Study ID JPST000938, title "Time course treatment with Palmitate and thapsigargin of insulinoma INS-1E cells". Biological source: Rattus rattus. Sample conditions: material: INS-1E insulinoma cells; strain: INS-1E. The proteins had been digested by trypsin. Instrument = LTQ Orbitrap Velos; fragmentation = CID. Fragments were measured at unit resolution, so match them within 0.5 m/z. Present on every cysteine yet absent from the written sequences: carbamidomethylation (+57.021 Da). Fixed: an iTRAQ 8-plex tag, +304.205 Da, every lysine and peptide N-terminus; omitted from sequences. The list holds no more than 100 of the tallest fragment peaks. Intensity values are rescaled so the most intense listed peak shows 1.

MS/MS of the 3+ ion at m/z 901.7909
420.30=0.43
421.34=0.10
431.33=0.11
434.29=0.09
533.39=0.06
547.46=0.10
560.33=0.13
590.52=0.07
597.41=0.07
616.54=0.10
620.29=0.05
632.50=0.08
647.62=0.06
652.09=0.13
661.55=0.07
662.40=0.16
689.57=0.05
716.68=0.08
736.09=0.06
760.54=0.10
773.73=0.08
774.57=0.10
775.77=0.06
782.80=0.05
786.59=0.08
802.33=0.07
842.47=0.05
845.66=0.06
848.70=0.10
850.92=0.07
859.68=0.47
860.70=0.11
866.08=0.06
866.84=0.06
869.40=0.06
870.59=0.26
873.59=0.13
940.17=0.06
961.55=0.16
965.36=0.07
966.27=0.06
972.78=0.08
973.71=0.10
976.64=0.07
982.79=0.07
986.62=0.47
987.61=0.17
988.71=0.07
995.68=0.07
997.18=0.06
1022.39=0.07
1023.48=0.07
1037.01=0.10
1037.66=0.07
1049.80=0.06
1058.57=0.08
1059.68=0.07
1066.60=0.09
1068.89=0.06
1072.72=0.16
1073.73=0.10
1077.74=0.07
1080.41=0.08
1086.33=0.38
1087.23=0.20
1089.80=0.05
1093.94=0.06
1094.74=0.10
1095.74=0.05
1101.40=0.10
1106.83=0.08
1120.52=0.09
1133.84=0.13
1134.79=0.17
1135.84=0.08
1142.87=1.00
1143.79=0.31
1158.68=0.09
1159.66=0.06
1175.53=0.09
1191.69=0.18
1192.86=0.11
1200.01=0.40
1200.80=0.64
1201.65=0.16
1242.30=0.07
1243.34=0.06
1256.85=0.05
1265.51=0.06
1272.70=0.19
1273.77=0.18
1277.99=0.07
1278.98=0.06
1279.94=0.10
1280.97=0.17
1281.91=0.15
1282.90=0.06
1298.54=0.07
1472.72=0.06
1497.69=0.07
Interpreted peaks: nothing assigned
Top hit: no peptide assigned
Observed mass: 2702.351 Da